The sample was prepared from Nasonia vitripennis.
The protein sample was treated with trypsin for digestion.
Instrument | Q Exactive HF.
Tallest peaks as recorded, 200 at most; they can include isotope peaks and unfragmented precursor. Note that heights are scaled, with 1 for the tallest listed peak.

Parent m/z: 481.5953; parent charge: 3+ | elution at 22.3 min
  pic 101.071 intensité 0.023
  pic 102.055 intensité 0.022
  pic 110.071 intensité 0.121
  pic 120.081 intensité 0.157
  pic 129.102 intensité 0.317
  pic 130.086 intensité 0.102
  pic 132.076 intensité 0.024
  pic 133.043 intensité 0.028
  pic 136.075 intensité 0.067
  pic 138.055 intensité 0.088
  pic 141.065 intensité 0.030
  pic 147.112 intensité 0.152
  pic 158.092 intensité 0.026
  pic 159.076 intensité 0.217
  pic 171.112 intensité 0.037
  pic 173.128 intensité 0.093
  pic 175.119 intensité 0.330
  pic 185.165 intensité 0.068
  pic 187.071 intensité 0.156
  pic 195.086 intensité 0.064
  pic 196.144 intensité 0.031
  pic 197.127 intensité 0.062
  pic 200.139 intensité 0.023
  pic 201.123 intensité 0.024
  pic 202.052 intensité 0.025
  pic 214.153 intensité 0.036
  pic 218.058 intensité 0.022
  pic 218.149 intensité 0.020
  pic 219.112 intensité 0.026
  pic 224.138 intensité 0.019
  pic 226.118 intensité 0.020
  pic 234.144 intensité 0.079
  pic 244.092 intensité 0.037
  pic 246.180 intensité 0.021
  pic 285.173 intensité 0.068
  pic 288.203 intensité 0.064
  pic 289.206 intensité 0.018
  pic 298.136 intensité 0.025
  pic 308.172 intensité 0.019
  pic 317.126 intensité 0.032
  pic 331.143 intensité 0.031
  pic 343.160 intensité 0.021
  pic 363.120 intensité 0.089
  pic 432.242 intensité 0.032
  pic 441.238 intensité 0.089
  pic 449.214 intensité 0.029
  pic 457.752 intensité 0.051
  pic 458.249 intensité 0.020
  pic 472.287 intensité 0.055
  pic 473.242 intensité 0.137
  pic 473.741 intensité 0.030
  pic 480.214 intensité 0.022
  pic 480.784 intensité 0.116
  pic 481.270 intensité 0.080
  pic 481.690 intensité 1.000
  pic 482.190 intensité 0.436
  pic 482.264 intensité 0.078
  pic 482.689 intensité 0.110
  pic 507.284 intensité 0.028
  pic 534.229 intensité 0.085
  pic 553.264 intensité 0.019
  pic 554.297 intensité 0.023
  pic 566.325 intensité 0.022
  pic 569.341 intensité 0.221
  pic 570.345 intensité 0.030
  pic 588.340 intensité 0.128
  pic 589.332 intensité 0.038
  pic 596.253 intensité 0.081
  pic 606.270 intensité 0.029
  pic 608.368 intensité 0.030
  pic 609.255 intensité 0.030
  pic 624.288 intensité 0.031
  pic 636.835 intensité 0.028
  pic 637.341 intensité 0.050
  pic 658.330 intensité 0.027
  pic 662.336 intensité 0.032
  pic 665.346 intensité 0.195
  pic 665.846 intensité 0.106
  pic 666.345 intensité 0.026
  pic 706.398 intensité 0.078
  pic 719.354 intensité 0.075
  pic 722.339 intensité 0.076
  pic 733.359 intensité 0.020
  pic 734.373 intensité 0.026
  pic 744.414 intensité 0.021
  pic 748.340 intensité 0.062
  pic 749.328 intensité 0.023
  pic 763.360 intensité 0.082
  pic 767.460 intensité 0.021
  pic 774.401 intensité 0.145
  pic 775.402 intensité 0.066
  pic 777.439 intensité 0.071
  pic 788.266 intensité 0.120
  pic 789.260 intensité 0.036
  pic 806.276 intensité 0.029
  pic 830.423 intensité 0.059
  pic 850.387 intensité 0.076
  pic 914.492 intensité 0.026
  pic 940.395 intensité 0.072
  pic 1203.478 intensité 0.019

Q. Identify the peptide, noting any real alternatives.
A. IGC[Carbamidomethyl]VVHAHPPVTR (confident, 99%)

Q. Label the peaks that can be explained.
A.
110.071: imm. H
133.043: imm. C(cam)
158.092: y(1)-NH3
171.112: b(2)
175.119: y(1)
285.173: y(5)(2+)
308.172: int. VHA
317.126: int. GC[Carbamidomethyl]V
331.143: b(3)
457.752: y(8)(2+)
458.249: y(8)(2+) 13C
472.287: y(4)
507.284: y(9)(2+)
569.341: y(5)
570.345: y(5) 13C
636.835: y(11)(2+)
665.346: y(12)(2+)
665.846: y(12)(2+) 13C
666.345: y(12)(2+) 13C2
706.398: y(6)
777.439: y(7)
914.492: y(8)